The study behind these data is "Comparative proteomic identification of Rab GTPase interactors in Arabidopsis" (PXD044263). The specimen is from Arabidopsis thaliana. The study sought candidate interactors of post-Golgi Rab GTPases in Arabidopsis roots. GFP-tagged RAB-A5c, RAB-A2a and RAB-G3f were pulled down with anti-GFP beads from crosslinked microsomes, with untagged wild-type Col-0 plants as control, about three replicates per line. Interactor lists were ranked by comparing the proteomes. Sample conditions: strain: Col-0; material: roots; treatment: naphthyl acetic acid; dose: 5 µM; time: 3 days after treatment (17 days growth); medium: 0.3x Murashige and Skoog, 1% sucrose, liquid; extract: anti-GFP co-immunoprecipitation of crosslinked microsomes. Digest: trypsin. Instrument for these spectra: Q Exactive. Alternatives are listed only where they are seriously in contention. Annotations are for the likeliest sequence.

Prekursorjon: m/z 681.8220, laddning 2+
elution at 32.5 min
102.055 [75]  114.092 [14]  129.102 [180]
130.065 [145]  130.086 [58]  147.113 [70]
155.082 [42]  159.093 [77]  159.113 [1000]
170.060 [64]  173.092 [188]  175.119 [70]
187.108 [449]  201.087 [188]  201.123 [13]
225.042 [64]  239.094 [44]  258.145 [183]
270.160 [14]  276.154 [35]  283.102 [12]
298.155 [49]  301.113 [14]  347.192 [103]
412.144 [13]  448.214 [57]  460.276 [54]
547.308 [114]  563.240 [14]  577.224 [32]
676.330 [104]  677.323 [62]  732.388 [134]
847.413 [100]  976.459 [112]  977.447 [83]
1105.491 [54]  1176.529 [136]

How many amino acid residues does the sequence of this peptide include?
The peptide is 13 residues long.

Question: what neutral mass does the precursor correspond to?
It comes to 1361.629 Da, via (m/z − 1.00728) × 2.

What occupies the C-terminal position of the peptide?
K = lysine.

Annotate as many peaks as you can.
147.113 = y1 +K | 276.154 = y2 +E | 347.192 = y3 +A | 460.276 = y4 +L | 547.308 = y5 +S | 732.388 = y7 +GQ | 847.413 = y8 +D | 976.459 = y9 +E | 1105.491 = y10 +E | 1176.529 = y11 +A | 187.108 = b2 +SV | 258.145 = b3 +A | 129.102 = y1-H2O | 130.086 = y1-NH3 | 159.113 = a2 | 173.092 = internal-AE-CO | 201.087 = internal-AE | 201.123 = internal-SL | 301.113 = internal-DGQ | 102.055 = E immonium

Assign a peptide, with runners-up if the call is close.
1. SVAEEDGQSLAEK (prob. 99%)

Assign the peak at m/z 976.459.
The ion y9 accounts for m/z 976.459: the last 9 residues (EDGQSLAEK), charge 1+.

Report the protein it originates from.
Ras-related protein RABA2c (RABA2C, Q96283), residues 134 to 146.

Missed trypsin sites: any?
There are none.